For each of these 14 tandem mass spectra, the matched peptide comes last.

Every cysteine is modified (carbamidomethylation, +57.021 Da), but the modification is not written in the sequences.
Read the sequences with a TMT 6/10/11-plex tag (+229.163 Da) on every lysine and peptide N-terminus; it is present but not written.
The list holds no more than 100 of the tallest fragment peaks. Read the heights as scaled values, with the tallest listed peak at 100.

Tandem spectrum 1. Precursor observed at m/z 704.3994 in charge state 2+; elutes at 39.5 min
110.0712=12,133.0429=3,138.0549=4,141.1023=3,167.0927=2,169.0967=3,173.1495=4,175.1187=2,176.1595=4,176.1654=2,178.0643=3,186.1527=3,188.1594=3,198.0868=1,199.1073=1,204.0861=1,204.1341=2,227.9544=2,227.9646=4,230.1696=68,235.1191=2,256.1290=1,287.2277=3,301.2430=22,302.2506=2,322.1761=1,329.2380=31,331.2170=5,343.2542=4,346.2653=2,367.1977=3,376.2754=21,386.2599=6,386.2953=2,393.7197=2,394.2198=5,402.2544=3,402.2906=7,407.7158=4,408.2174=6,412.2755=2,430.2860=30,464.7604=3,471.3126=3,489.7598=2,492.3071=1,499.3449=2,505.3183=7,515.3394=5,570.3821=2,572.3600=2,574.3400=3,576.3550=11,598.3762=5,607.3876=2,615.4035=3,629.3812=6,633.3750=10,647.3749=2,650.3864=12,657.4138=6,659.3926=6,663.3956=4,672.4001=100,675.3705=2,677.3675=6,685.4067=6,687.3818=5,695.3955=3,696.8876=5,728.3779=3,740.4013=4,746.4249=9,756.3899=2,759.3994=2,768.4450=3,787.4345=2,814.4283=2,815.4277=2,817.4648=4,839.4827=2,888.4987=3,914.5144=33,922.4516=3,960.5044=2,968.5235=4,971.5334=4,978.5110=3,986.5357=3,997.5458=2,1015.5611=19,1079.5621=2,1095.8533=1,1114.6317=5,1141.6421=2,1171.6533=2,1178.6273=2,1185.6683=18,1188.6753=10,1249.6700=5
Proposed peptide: VTPASM(+15.99)AEK (prob. 99%)
Theoretical neutral mass: 1406.7845 Da
Precursor error: -0.2 ppm
Matched intensity: 62%
Backbone bonds with an ion: 7 of 8
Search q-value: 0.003
Precursor neutral mass: 1406.784 Da
Fragment matches: 230.1696: whole tag | 256.1290: internal-PAS | 301.2430: a1 | 329.2380: b1 | 376.2754: y1 | 402.2906: a2 | 412.2755: b2-18 | 430.2860: b2 | 489.7598: y7(2+) | 499.3449: a3 | 505.3183: y2 | 570.3821: a4 | 576.3550: y3 | 598.3762: b4 | 657.4138: a5 | 659.3926: y4-64 | 672.4001: p-64(2+) | 685.4067: b5 | 695.3955: p-18(2+) | 746.4249: y5-64 | 768.4450: b6-64 | 814.4283: b6-18 | 815.4277: b6-18 M+1 | 817.4648: y6-64 | 839.4827: b7-64 | 914.5144: y7-64 | 960.5044: y7-18 | 968.5235: b8-64 | 978.5110: y7 | 1015.5611: y8-64 | 1079.5621: y8

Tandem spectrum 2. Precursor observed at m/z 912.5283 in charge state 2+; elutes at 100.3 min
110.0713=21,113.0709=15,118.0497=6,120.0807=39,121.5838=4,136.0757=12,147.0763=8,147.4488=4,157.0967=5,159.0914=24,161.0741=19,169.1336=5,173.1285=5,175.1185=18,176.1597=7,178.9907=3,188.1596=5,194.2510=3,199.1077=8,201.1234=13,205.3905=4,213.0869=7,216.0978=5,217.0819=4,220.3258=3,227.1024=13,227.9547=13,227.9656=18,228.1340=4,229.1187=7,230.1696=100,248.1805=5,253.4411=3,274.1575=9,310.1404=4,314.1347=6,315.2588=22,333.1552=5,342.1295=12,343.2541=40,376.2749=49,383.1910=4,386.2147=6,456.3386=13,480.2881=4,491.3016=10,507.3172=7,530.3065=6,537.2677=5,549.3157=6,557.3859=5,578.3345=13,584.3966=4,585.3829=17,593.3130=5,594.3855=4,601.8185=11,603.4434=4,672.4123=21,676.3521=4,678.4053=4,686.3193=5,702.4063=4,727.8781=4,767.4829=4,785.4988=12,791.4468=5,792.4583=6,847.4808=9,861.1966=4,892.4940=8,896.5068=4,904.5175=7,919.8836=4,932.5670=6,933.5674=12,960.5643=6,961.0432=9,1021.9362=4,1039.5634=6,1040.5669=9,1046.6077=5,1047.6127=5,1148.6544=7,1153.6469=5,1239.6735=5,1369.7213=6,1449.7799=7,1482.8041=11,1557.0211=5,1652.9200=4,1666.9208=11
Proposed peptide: IIESLFNTVSDK (prob. 99%)
Theoretical neutral mass: 1823.0446 Da
Precursor error: -1.4 ppm
Matched intensity: 42%
Backbone bonds with an ion: 10 of 11
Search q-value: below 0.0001
Precursor neutral mass: 1823.042 Da
Fragment matches: 120.0807: immonium F | 230.1696: whole tag | 315.2588: a1 | 343.2541: b1 | 376.2749: y1 | 456.3386: b2 | 491.3016: y2 | 557.3859: a3 | 578.3345: y3 | 585.3829: b3 | 672.4123: b4 | 676.3521: y10-17(2+) | 767.4829: b5-18 | 785.4988: b5 | 892.4940: y6 | 932.5670: b6 | 1039.5634: y7 | 1046.6077: b7 | 1047.6127: b7 M+1 | 1239.6735: y9

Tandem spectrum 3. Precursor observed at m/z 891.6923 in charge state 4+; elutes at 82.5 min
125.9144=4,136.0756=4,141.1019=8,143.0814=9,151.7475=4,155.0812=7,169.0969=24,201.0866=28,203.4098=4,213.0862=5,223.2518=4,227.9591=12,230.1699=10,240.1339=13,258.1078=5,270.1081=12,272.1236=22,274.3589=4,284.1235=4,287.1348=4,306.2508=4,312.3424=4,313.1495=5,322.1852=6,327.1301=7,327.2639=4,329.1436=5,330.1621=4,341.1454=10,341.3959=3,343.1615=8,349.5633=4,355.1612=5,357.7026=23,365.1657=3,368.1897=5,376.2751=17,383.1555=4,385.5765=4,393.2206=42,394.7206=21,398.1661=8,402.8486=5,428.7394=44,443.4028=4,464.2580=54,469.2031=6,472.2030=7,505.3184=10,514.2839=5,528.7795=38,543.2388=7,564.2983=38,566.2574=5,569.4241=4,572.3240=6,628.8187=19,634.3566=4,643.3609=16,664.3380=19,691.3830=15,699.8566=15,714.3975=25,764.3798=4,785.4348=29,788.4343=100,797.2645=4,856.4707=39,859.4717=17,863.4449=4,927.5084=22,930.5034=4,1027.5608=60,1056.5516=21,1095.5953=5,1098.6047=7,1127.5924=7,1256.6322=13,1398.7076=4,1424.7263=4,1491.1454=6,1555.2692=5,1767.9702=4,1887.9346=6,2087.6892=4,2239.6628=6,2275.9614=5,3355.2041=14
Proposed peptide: AAAEAAAAAEAEAAEAAAAAGEAGPDGAPAAPGEEK (prob. 99%)
Theoretical neutral mass: 3562.7429 Da
Precursor error: -0.8 ppm
Matched intensity: 49%
Backbone bonds with an ion: 20 of 35
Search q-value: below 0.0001
Precursor neutral mass: 3562.740 Da
Fragment matches: 230.1699: whole tag | 240.1339: internal-APA | 258.1078: internal-AGE | 270.1081: internal-GPD | 272.1236: internal-AAE | 284.1235: internal-PGE | 327.1301: internal-GPDG | 329.1436: internal-AAGE | 341.1454: internal-AGPD | 343.1615: internal-AAEA | 355.1612: internal-EAGP | 376.2751: y1 | 394.7206: y5(2+) | 505.3184: y2 | 514.2839: y8(2+) | 572.3240: b4 | 634.3566: y3 | 643.3609: b5 | 691.3830: y4 | 714.3975: b6 | 785.4348: b7 | 788.4343: y5 | 856.4707: b8 | 859.4717: y6 | 927.5084: b9 | 930.5034: y7 | 1027.5608: y8 | 1056.5516: b10 | 1098.6047: y9 | 1127.5924: b11 | 1256.6322: b12 | 1398.7076: b14 | 1424.7263: y13

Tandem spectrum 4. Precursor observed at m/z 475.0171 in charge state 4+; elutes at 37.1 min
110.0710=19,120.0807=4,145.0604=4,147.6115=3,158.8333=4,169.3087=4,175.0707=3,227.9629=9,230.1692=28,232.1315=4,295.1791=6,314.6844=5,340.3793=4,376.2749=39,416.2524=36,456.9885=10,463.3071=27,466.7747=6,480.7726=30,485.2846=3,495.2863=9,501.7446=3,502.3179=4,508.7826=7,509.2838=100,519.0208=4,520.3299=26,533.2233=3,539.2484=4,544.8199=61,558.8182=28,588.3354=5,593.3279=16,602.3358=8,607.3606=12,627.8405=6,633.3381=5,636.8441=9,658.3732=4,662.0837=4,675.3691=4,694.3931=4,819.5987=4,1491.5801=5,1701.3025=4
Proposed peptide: EKDEGVSSSGSK (prob. 99%)
Theoretical neutral mass: 1896.0409 Da
Precursor error: -0.8 ppm
Matched intensity: 65%
Backbone bonds with an ion: 9 of 11
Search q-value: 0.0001
Precursor neutral mass: 1896.039 Da
Fragment matches: 145.0604: internal-SG | 175.0707: internal-SS | 230.1692: whole tag | 295.1791: y4-18(2+) | 376.2749: y1 | 416.2524: b3(2+) | 463.3071: y2 | 480.7726: b4(2+) | 502.3179: y3-18 | 509.2838: b5(2+) | 520.3299: y3 | 558.8182: b6(2+) | 593.3279: b7-18(2+) | 602.3358: b7(2+) | 607.3606: y4 | 636.8441: b8-18(2+) | 694.3931: y5

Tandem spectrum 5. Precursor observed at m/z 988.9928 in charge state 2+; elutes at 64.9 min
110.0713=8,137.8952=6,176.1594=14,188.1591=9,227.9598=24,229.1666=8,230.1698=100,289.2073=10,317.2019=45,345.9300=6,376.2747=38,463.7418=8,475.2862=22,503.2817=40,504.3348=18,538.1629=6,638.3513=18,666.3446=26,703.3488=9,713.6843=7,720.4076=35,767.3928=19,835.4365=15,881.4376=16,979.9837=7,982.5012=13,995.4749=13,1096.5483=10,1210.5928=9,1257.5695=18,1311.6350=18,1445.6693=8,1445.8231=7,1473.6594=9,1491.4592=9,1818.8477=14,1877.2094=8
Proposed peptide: SWYTNNFDSEQK (prob. 99%)
Theoretical neutral mass: 1975.9682 Da
Precursor error: +1.5 ppm
Matched intensity: 77%
Backbone bonds with an ion: 10 of 11
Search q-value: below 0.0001
Precursor neutral mass: 1975.971 Da
Fragment matches: 230.1698: whole tag | 289.2073: a1 | 317.2019: b1 | 376.2747: y1 | 475.2862: a2 | 503.2817: b2 | 504.3348: y2 | 638.3513: a3 | 666.3446: b3 | 720.4076: y4 | 767.3928: b4 | 835.4365: y5 | 881.4376: b5 | 979.9837: p-18(2+) | 982.5012: y6 | 995.4749: b6 | 1096.5483: y7 | 1210.5928: y8 | 1257.5695: b8 | 1311.6350: y9 | 1473.6594: b10

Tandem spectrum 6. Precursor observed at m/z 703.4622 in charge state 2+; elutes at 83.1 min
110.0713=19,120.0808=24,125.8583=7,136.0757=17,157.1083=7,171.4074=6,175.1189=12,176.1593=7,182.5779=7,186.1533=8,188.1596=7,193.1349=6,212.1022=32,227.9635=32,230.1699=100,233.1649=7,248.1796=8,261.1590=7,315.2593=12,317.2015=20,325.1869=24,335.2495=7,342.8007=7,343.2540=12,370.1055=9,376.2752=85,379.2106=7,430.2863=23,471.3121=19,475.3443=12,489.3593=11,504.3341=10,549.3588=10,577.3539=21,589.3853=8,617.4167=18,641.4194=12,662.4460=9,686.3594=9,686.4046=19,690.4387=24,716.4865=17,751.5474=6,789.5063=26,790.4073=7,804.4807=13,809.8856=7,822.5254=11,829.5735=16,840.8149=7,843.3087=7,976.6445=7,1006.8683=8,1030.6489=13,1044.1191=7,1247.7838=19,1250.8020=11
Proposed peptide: SIFIVLQK (prob. 99%)
Theoretical neutral mass: 1404.9110 Da
Precursor error: -0.8 ppm
Matched intensity: 48%
Backbone bonds with an ion: 7 of 7
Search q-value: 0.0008
Precursor neutral mass: 1404.910 Da
Fragment matches: 120.0808: immonium F | 230.1699: whole tag | 317.2015: b1 | 376.2752: y1 | 430.2863: b2 | 504.3341: y2 | 549.3588: a3 | 577.3539: b3 | 617.4167: y3 | 662.4460: a4 | 690.4387: b4 | 716.4865: y4 | 789.5063: b5 | 829.5735: y5 | 976.6445: y6 | 1030.6489: b7

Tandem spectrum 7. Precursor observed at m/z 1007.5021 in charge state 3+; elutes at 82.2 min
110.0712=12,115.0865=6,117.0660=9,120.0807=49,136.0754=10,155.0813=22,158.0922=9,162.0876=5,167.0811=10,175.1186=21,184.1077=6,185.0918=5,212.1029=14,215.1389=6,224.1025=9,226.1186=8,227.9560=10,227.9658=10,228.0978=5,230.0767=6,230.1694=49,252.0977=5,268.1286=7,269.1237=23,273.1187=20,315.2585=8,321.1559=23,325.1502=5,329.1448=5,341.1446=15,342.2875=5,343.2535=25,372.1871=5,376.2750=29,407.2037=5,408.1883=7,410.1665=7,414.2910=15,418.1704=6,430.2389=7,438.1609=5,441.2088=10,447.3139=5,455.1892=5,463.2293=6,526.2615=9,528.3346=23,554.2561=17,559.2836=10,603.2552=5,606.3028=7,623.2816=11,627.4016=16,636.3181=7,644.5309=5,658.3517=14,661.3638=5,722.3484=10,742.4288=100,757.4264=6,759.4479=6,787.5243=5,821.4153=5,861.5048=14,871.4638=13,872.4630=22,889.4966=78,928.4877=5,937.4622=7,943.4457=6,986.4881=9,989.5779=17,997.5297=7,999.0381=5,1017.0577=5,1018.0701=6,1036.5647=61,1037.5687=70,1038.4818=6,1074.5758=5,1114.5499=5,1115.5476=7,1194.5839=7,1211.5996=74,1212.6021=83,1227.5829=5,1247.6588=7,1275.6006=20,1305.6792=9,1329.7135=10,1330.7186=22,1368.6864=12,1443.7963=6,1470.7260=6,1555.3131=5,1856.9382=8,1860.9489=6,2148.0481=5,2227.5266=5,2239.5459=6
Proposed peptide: LANVDFFPNGPSTGVPGADNVVEATM(+15.99)R (prob. 99%)
Theoretical neutral mass: 3019.4912 Da
Precursor error: -2.2 ppm
Matched intensity: 64%
Backbone bonds with an ion: 14 of 26
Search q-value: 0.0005
Precursor neutral mass: 3019.484 Da
Fragment matches: 120.0807: immonium F | 158.0922: y1-17 | 175.1186: y1 | 212.1029: y3(2+) | 226.1186: internal-PGA | 230.1694: whole tag | 269.1237: internal-PNG | 315.2585: a1 | 329.1448: internal-NVD | 341.1446: internal-PGAD | 343.2535: b1 | 414.2910: b2 | 430.2389: y4-64 | 455.1892: internal-PGADN | 528.3346: b3 | 554.2561: internal-PNGPST | 559.2836: y5-64 | 623.2816: y5 | 627.4016: b4 | 658.3517: y6-64 | 722.3484: y6 | 742.4288: b5 | 821.4153: y7 | 861.5048: a6 | 871.4638: y8-64 | 872.4630: b6-17 | 889.4966: b6 | 986.4881: y9-64 | 1036.5647: b7 | 1037.5687: b7 M+1 | 1114.5499: y11-64 | 1115.5476: y11-64 M+1 | 1211.5996: y12-64 | 1212.6021: y12-64 M+1 | 1247.6588: b9 | 1275.6006: y12

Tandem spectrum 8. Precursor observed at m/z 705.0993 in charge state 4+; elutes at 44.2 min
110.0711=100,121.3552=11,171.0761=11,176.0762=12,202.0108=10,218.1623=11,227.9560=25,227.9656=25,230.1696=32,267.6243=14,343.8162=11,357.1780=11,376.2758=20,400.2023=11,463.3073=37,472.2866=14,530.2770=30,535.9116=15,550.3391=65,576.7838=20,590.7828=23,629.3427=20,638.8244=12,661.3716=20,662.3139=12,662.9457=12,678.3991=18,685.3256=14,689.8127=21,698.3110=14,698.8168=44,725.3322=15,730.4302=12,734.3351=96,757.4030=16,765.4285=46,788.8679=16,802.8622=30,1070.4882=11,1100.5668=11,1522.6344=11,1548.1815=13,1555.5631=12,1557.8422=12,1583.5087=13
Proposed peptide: GENVQNGDHSEAHLSTFSQSSK (prob. 99%)
Theoretical neutral mass: 2816.3731 Da
Precursor error: -1.8 ppm
Matched intensity: 65%
Backbone bonds with an ion: 13 of 21
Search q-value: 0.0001
Precursor neutral mass: 2816.368 Da
Fragment matches: 110.0711: immonium H | 230.1696: whole tag | 376.2758: y1 | 463.3073: y2 | 530.2770: b3 | 550.3391: y3 | 590.7828: b9(2+) | 629.3427: b4 | 661.3716: y4-17 | 678.3991: y4 | 689.8127: b11-18(2+) | 698.8168: b11(2+) | 725.3322: b12-18(2+) | 734.3351: b12(2+) | 757.4030: b5 | 765.4285: y5 | 802.8622: b13(2+) | 1070.4882: b18(2+) | 1100.5668: y8

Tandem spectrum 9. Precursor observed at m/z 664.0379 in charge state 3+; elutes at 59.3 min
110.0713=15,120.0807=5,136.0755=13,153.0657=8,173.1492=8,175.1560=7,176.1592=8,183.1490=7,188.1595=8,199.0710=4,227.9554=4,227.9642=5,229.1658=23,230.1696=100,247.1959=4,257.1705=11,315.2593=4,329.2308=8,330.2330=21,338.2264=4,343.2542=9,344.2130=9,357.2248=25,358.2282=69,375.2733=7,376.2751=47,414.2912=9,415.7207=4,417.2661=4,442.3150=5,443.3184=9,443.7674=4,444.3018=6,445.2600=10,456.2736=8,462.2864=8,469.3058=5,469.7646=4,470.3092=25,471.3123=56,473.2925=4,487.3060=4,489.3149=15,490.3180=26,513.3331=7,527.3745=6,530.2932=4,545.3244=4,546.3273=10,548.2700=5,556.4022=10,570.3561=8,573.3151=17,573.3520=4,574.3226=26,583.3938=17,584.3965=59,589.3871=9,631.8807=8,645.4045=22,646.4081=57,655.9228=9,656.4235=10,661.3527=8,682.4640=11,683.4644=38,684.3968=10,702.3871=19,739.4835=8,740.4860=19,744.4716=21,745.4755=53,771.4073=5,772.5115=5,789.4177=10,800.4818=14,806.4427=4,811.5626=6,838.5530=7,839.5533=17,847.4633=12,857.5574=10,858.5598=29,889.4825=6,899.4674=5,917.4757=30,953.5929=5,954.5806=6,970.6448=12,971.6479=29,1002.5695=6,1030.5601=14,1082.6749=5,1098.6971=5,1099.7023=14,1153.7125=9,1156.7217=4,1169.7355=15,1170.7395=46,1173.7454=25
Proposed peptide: ITEESQLIYNGHK (prob. 99%)
Theoretical neutral mass: 1989.0937 Da
Precursor error: -0.9 ppm
Matched intensity: 23%
Backbone bonds with an ion: 11 of 12
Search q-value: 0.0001
Precursor neutral mass: 1989.092 Da
Fragment matches: 110.0713: immonium H | 136.0755: immonium Y | 230.1696: whole tag | 257.1705: y2(2+) | 315.2593: a1 | 343.2542: b1 | 376.2751: y1 | 415.7207: y5-17(2+) | 444.3018: b2 | 513.3331: y2 | 570.3561: y3 | 684.3968: y4 | 702.3871: b4 | 771.4073: b5-18 | 789.4177: b5 | 847.4633: y5 | 889.4825: a6 | 899.4674: b6-18 | 917.4757: b6 | 1002.5695: a7 | 1030.5601: b7

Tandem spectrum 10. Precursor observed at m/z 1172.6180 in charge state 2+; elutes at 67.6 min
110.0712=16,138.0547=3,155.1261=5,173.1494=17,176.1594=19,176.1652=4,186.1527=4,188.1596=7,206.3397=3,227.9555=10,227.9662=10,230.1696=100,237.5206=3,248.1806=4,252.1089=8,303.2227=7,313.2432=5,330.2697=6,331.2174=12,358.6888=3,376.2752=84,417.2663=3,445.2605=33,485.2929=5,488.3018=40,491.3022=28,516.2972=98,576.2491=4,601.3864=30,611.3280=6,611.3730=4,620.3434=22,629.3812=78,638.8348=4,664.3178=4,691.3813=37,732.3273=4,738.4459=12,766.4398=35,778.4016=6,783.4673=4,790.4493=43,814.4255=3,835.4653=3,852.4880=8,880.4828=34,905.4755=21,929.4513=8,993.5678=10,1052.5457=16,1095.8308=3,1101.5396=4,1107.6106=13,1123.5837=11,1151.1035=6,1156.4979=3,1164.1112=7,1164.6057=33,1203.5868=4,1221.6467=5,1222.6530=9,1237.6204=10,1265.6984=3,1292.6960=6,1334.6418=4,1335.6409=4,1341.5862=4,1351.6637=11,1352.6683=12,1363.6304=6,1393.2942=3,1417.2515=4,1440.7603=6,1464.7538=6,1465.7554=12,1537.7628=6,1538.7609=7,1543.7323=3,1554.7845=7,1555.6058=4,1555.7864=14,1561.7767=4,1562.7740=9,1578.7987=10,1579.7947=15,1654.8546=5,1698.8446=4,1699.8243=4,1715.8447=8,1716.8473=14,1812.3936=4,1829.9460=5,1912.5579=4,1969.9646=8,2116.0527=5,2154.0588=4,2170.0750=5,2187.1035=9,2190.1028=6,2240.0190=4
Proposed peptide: TNAIHNLNNAFDVAEDK (prob. 99%)
Theoretical neutral mass: 2343.2225 Da
Precursor error: -0.4 ppm
Matched intensity: 74%
Backbone bonds with an ion: 16 of 16
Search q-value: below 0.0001
Precursor neutral mass: 2343.221 Da
Fragment matches: 110.0712: immonium H | 230.1696: whole tag | 252.1089: internal-HN | 303.2227: a1 | 331.2174: b1 | 376.2752: y1 | 417.2663: a2 | 445.2605: b2 | 488.3018: a3 | 491.3022: y2 | 516.2972: b3 | 601.3864: a4 | 611.3280: b9(2+) | 611.3730: b4-18 | 620.3434: y3 | 629.3812: b4 | 691.3813: y4 | 738.4459: a5 | 766.4398: b5 | 790.4493: y5 | 852.4880: a6 | 880.4828: b6 | 905.4755: y6 | 993.5678: b7 | 1052.5457: y7 | 1107.6106: b8 | 1123.5837: y8 | 1164.1112: p-17(2+) | 1221.6467: b9 | 1237.6204: y9 | 1292.6960: b10 | 1334.6418: y10-17 | 1335.6409: y10-17 M+1 | 1351.6637: y10 | 1352.6683: y10 M+1 | 1464.7538: y11 | 1537.7628: b12-17 | 1538.7609: b12-17 M+1 | 1554.7845: b12 | 1555.7864: b12 M+1 | 1561.7767: y12-17 | 1578.7987: y12 | 1579.7947: y12 M+1 | 1715.8447: y13 | 1716.8473: y13 M+1

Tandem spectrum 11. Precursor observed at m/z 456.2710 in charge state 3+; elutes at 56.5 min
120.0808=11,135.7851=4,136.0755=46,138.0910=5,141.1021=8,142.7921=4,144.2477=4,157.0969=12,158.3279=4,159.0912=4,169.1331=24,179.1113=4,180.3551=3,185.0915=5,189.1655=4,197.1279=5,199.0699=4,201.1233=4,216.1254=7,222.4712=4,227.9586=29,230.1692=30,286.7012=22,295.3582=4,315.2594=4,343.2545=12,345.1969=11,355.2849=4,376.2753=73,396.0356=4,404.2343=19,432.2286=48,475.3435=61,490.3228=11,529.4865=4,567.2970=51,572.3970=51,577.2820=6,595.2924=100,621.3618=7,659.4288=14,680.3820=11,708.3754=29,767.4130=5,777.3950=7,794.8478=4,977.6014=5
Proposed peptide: DSYLSPVK (prob. 99%)
Theoretical neutral mass: 1365.7910 Da
Precursor error: +0.2 ppm
Matched intensity: 80%
Backbone bonds with an ion: 7 of 7
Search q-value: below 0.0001
Precursor neutral mass: 1365.791 Da
Fragment matches: 136.0755: immonium Y | 157.0969: internal-SP-28 | 169.1331: internal-PV-28 | 185.0915: internal-SP | 197.1279: internal-PV | 201.1233: internal-LS | 230.1692: whole tag | 286.7012: y3(2+) | 345.1969: b1 | 376.2753: y1 | 404.2343: a2 | 432.2286: b2 | 475.3435: y2 | 567.2970: a3 | 572.3970: y3 | 577.2820: b3-18 | 595.2924: b3 | 659.4288: y4 | 680.3820: a4 | 708.3754: b4 | 777.3950: b5-18

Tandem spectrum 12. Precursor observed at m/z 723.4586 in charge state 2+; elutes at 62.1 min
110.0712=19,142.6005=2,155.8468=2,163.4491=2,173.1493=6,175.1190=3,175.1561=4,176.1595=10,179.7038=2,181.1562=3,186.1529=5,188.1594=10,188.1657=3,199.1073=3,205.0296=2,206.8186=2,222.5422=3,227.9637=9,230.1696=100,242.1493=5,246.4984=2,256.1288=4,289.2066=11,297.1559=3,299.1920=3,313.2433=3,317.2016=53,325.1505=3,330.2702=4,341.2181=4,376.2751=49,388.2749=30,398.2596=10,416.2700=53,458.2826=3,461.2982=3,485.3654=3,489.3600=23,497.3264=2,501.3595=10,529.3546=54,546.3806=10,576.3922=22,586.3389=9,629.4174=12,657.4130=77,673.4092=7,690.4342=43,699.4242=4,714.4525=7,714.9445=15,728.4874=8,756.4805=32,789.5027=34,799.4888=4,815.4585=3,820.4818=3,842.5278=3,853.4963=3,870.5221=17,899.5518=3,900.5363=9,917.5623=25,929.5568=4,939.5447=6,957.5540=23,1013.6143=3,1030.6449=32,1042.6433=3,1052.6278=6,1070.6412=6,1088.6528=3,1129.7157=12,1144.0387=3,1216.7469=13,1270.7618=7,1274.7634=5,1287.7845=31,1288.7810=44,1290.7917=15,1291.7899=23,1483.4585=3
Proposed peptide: SVLQVNSLK (prob. 99%)
Theoretical neutral mass: 1444.9019 Da
Precursor error: +0.5 ppm
Matched intensity: 73%
Backbone bonds with an ion: 8 of 8
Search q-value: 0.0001
Precursor neutral mass: 1444.903 Da
Fragment matches: 230.1696: whole tag | 242.1493: internal-LQ | 289.2066: a1 | 317.2016: b1 | 341.2181: internal-VLQ | 376.2751: y1 | 388.2749: a2 | 398.2596: b2-18 | 416.2700: b2 | 489.3600: y2 | 501.3595: a3 | 529.3546: b3 | 576.3922: y3 | 629.4174: a4 | 657.4130: b4 | 673.4092: y4-17 | 690.4342: y4 | 714.4525: p-18(2+) | 714.9445: p-17(2+) | 728.4874: a5 | 756.4805: b5 | 789.5027: y5 | 842.5278: a6 | 853.4963: b6-17 | 870.5221: b6 | 899.5518: y6-18 | 900.5363: y6-17 | 917.5623: y6 | 929.5568: a7 | 939.5447: b7-18 | 957.5540: b7 | 1013.6143: y7-17 | 1030.6449: y7 | 1042.6433: a8 | 1052.6278: b8-18 | 1070.6412: b8 | 1129.7157: y8

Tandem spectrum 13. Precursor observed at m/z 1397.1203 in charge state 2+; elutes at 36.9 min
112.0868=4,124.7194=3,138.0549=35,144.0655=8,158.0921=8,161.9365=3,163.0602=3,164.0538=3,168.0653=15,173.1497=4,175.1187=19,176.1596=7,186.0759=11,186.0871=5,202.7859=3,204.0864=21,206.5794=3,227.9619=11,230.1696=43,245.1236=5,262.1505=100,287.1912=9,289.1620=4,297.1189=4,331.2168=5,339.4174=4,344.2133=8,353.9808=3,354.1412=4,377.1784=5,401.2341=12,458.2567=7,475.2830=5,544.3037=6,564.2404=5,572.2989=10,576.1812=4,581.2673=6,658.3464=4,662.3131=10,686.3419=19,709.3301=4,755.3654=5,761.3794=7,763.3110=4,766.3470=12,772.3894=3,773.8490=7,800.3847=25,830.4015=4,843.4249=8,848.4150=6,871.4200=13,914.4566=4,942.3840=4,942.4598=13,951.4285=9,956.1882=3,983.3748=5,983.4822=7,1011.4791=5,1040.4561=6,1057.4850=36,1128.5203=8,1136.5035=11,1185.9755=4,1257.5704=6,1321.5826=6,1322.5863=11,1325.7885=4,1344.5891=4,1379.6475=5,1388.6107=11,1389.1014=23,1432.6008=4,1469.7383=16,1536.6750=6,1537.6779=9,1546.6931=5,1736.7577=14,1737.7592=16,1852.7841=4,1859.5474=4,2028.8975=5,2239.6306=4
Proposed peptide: GGGGNNNAADAESQGQGQGQGQGFDSR (prob. 99%)
Theoretical neutral mass: 2792.2297 Da
Precursor error: -1.3 ppm
Matched intensity: 63%
Backbone bonds with an ion: 22 of 26
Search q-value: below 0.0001
Precursor neutral mass: 2792.226 Da
Fragment matches: 112.0868: immonium R-17 | 158.0921: y1-17 | 175.1187: y1 | 186.0871: internal-NA | 230.1696: whole tag | 245.1236: y2-17 | 262.1505: y2 | 287.1912: b1 | 344.2133: b2 | 377.1784: y3 | 401.2341: b3 | 458.2567: b4 | 544.3037: a5 | 564.2404: y5-17 | 572.2989: b5 | 581.2673: y5 | 658.3464: a6 | 686.3419: b6 | 709.3301: y6 | 766.3470: y7 | 772.3894: a7 | 800.3847: b7 | 843.4249: a8 | 871.4200: b8 | 942.4598: b9 | 951.4285: y9 | 1040.4561: b10-17 | 1057.4850: b10 | 1128.5203: b11 | 1136.5035: y11 | 1257.5704: b12 | 1321.5826: y13 | 1344.5891: b13 | 1388.6107: p-17(2+) | 1389.1014: p-17(2+) M+1 | 1536.6750: y15 | 1537.6779: y15 M+1 | 1736.7577: y17 | 1737.7592: y17 M+1

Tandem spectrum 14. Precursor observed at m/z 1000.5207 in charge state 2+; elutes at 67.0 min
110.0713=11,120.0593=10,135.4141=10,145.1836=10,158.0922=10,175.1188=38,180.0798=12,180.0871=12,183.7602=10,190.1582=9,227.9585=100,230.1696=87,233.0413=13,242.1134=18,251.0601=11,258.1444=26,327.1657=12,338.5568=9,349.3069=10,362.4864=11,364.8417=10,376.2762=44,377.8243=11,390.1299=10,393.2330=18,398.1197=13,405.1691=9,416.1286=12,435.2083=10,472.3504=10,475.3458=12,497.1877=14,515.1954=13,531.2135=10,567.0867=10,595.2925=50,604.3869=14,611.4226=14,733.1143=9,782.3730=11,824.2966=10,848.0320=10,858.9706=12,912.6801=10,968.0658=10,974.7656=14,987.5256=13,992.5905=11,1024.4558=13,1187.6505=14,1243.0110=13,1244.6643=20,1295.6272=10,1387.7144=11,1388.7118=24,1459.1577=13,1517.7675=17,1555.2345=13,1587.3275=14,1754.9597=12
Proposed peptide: YSDWNEGTLTEVK (prob. 99%)
Theoretical neutral mass: 1999.0304 Da
Precursor error: -1.8 ppm
Matched intensity: 26%
Backbone bonds with an ion: 6 of 12
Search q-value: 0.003
Precursor neutral mass: 1999.027 Da
Fragment matches: 230.1696: whole tag | 376.2762: y1 | 393.2330: b1 | 475.3458: y2 | 595.2925: b3 | 604.3869: y3 | 1024.4558: b6 | 1388.7118: y10-17

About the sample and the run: Sample from Drosophila melanogaster. 18-24 h embryos lysed in NP40 buffer; anti-HA magnetic bead IP; methanol/chloroform precipitation, trypsin digestion, TMT10plex labelling, pooled; MudPIT (C18/SCX) nanoLC-MS/MS with data-dependent HCD on Orbitrap. Recorded for this sample: material: embryos; time: 18-24 h after egg laying; extract: anti-HA immunoprecipitation; mixed conditions: BRWD3-HA IP and Oregon-R control IP, 3 replicates each. The protease here was trypsin. Instrument: Orbitrap Fusion; fragmentation: HCD.